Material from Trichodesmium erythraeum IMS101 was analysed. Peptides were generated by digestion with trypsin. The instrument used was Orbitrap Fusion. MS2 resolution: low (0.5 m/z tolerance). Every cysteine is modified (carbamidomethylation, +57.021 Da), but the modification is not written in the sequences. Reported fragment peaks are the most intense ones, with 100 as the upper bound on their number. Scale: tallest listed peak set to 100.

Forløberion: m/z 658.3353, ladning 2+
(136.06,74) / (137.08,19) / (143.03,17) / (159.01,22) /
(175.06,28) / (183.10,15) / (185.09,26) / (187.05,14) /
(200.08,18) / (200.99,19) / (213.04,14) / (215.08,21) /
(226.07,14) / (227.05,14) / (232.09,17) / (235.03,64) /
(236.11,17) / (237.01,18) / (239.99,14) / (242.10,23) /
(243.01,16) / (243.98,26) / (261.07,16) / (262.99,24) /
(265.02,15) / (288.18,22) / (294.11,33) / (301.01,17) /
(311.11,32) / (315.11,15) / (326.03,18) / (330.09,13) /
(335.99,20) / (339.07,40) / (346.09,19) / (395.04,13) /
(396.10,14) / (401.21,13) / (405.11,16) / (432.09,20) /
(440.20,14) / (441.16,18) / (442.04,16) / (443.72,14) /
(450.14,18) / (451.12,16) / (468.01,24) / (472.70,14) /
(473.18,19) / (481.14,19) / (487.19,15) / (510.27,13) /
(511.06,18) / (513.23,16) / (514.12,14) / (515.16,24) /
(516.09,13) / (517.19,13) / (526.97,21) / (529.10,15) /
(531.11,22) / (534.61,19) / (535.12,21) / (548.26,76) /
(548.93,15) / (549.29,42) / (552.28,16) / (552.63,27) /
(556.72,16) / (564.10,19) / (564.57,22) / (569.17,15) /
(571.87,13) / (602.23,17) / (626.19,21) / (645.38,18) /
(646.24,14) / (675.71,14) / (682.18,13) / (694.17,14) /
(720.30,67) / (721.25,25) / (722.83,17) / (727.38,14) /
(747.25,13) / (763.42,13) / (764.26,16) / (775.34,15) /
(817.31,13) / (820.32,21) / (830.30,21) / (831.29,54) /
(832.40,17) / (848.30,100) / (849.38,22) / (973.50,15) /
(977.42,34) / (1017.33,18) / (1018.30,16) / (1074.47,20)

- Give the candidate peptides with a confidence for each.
  [-17.0265]-QNLEQGDFLIR (prob. 0.99)

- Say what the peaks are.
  [(175.06, "y1"), (226.07, "b2"), (288.18, "y2"), (311.11, "a3"), (339.07, "b3"), (401.21, "y3"), (450.14, "b4-18"), (548.26, "y4"), (720.30, "y6"), (721.25, "y6+i"), (848.30, "y7"), (849.38, "y7+i"), (977.42, "y8")]

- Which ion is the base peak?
  The ion y7 gives the peak at m/z 848.30; it corresponds to the last 7 residues (QGDFLIR), charge 1+.

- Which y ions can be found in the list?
  y1, y2, y3, y4, y6, y7 and y8.

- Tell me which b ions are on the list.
  b2 and b3.

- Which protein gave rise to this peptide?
  FIST C-domain domain-containing protein (Tery_3390, Q10Z33), residues 280 to 290.